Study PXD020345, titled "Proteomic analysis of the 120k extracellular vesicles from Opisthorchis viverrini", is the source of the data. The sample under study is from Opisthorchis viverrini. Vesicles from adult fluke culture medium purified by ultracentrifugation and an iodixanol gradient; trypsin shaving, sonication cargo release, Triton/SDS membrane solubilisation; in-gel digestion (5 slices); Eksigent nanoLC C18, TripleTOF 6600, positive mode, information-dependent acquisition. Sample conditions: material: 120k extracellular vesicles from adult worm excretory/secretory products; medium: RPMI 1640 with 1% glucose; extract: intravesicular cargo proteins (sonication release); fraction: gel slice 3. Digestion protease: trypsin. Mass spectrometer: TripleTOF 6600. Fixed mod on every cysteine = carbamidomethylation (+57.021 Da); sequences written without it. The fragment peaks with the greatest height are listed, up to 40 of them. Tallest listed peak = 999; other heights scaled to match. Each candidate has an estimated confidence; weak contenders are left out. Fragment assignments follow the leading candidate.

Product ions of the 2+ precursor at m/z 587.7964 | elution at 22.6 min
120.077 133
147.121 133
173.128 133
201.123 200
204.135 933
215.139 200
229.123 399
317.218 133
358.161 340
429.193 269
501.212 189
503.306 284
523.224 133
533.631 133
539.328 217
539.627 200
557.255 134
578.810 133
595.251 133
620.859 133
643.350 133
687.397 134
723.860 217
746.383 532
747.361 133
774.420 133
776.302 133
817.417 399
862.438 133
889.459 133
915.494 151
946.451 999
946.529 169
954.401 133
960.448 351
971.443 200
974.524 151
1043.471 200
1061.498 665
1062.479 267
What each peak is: 201.12 [a2] | 204.14 [y2] | 229.12 [b2] | 317.22 [y3] | 358.16 [b3] | 429.19 [b4] | 501.21 [int. ANEW] | 503.31 [y4] | 746.38 [y6] | 817.42 [y7] | 946.45 [y8] | 954.40 [b8-NH3] | 971.44 [b8] | 1043.47 [y9-H2O] | 1061.50 [y9]
Hits:
#1 LDEANEWIGK, high
Precursor mass error: +9.9 ppm
Share of listed intensity explained: 59%
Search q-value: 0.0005
Protein match: Gamma-soluble NSF attachment protein (T265_07569, A0A074ZGP8)
Position in protein: 5-14
Protein's organism: Opisthorchis viverrini